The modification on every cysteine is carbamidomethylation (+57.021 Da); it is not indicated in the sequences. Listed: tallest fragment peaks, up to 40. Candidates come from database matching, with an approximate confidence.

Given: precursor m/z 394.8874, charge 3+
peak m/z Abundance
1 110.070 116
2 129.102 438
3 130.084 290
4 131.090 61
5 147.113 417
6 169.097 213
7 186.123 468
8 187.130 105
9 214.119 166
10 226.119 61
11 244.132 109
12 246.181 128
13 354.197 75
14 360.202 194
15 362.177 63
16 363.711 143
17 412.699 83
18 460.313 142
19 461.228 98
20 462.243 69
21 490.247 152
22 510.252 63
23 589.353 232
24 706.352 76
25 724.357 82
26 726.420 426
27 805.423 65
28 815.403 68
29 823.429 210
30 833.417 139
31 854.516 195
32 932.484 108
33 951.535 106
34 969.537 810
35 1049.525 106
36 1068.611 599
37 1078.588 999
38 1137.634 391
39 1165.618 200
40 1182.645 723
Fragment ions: 110.070: imm H; 129.102: y(1)-H2O; 130.084: y(1)-NH3; 147.113: y(1); 186.123: a(2); 214.119: b(2); 244.132: int(DK); 246.181: y(2); 362.177: b(6)^2+; 363.711: y(6)^2+; 412.699: b(7)^2+; 460.313: y(4); 589.353: y(5); 726.420: y(6); 854.516: y(7); 951.535: y(8)-H2O; 969.537: y(8); 1068.611: y(9); 1182.645: parent
Call: NVDKHETIVK [0.99]
Formula: C51H87N15O17; Calculated mass: 1181.6404 Da; Mass error: -0.1 ppm; Explained intensity: 62%; Bonds covered: 9 of 9; Observed mass: 1181.640 Da

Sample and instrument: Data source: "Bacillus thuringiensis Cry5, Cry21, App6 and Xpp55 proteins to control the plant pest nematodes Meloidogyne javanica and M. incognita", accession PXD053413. The origin of the sample is Bacillus thuringiensis. Cleaved with trypsin. MS instrument: TripleTOF 6600.